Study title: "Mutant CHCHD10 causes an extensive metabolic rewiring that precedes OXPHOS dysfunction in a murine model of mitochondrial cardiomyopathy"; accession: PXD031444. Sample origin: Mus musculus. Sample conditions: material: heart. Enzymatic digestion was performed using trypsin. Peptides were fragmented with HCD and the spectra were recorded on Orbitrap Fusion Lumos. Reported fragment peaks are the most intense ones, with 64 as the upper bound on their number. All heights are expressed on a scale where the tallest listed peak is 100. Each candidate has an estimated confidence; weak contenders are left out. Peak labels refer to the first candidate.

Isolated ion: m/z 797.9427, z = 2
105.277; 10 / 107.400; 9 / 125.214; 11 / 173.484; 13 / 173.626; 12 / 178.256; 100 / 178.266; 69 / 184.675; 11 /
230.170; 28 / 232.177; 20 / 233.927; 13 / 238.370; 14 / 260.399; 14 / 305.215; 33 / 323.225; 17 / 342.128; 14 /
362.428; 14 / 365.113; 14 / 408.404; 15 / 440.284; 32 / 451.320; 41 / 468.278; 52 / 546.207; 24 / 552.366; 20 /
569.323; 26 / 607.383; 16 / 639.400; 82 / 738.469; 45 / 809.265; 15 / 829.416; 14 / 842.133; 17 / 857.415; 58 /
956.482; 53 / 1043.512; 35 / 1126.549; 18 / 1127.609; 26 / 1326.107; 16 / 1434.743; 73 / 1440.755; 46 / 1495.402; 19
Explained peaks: 451.320: y1 +K[TMTpro]; 552.366: y2 +T; 639.400: y3 +S; 738.469: y4 +V; 1127.609: y7 +TC[Carbamidomethyl]Q; 468.278: b1 +[TMTpro]-Y; 569.323: b2 +T; 857.415: b4 +C[Carbamidomethyl]Q; 956.482: b5 +V; 1043.512: b6 +S; 1126.549: b7-H2O; 440.284: a1; 829.416: a4; 305.215: intact tag
Assignment: [TMTpro]-YTC[Carbamidomethyl]QVSTK[TMTpro] [99%]
Mods: a TMTpro tag on the N-terminus, carbamidomethylation on C3 and a TMTpro tag on K8; Calculated mass: 1593.8682 Da; Error: +1.7 ppm; Bond coverage: 6 of 7; From protein: Obscurin (Obscn, A2AAJ9); Neutral mass: 1593.871 Da; Order taken from the database: C3-Q4